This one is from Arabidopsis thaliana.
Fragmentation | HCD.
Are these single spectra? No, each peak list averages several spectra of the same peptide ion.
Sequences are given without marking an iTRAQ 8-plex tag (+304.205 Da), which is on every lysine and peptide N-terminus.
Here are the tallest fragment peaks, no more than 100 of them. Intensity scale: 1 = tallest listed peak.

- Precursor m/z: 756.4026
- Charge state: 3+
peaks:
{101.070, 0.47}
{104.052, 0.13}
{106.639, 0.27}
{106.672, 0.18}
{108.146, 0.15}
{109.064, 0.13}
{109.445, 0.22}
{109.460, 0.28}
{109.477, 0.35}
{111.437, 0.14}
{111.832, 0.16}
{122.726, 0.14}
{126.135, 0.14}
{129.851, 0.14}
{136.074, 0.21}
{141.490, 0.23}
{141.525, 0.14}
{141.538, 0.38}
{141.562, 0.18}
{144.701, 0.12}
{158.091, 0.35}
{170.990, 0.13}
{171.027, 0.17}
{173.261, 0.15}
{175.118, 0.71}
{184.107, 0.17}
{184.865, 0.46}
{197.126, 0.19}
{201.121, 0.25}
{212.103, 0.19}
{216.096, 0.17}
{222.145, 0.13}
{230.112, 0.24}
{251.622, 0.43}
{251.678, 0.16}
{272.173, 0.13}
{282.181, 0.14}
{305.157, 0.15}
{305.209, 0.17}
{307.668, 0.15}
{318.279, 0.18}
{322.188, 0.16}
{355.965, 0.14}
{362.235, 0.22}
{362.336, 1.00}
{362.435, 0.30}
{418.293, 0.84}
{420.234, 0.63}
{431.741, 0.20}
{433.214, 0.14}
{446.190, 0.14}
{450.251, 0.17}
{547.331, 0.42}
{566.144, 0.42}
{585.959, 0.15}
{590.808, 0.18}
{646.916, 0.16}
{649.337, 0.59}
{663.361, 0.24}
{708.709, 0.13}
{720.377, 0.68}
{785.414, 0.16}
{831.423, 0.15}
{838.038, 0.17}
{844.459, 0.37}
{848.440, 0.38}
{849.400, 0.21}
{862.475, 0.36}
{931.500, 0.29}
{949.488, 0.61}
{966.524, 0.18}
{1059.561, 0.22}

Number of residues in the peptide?
Residues: 17.

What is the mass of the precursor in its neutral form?
It is 2266.186 Da, since (m/z − 1.00728) × 3 gives that value.

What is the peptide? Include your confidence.
IEDLSSQLQTQAAQQFR
Match confidence: 0.99
Other candidates: none in contention

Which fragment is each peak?
ion	m/z
Q immonium	101.070
y1-NH3	158.091
y1	175.118
y2-NH3	305.157
tag ion	305.209
y2	322.188
b1	418.293
y3-NH3	433.214
y3	450.251
b2	547.331
y5	649.337
y6	720.377
y7-NH3	831.423
b5-H2O	844.459
y7	848.440
b5	862.475
b6-H2O	931.500
b6	949.488
b7-H2O	1059.561

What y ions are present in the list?
y1, y2, y3, y5, y6 and y7.